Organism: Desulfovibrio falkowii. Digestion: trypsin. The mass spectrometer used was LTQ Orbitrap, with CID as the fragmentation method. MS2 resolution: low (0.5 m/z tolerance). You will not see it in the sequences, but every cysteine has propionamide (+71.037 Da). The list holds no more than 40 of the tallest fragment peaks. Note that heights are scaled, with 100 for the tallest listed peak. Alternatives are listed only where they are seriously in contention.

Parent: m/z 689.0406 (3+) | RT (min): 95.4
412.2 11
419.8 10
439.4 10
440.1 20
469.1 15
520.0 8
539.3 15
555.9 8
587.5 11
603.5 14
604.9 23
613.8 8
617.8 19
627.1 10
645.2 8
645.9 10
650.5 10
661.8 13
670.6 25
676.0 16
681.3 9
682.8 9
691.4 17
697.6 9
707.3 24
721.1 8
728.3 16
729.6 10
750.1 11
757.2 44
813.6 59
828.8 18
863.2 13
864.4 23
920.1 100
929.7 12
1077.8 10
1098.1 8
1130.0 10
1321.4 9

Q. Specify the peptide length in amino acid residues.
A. Its length is 19 residues.

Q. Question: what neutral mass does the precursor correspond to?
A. 2064.100 Da, from (m/z − 1.00728) × 3.

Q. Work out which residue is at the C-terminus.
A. Lysine (K).

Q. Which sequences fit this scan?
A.
1. ILNVIGRPVDEMGPINAEK (confidence 99%)

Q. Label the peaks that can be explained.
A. a4 412.2, b4 440.1, b10^2 539.3, y17^3 613.8, y18-18^3 645.2, y12^2 650.5, b13^2 697.6, y7 or y13^2 728.3, y14^2 757.2, y15^2 813.6, y16^2 or b8 863.2, y17^2 920.1

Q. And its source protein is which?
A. ATP synthase subunit beta (atpD, A0ABQ0ECE4), residues 94 to 112.

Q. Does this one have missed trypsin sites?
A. No site was missed.